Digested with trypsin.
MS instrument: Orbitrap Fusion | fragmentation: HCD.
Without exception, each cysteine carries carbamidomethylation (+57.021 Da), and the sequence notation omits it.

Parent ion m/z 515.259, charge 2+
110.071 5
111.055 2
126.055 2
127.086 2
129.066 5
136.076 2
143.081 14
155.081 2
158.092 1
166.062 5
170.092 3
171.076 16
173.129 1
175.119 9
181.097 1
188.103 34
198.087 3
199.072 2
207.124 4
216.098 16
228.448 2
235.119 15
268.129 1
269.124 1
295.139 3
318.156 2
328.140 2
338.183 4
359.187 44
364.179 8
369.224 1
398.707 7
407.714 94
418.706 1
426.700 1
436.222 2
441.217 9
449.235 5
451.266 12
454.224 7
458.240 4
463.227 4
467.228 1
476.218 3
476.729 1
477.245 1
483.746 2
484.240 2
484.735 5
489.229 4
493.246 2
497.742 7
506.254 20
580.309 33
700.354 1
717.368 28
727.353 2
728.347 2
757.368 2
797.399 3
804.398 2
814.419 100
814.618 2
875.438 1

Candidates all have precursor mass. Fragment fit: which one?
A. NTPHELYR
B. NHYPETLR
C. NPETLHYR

A = NTPHELYR. Counting the matched b and y ions gives 10 for A, 2 for B and 3 for C.

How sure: confident
Annotation: 175.119 y1; 338.183 y2; 451.266 y3; 580.309 y4; 717.368 y5; 359.187 y5(2+); 814.419 y6; 407.714 y6(2+); 458.240 y7(2+); 216.098 b2; 158.092 y1-NH3; 797.399 y6-NH3; 398.707 y6-H2O(2+); 449.235 y7-H2O(2+); 198.087 b2-H2O; 199.072 b2-NH3; 295.139 b3-H2O; 188.103 a2; 506.254 precursor-H2O(2+); 207.124 int PH-CO; 235.119 int PH; 477.245 int PHEL; 110.071 imm(H); 136.076 imm(Y)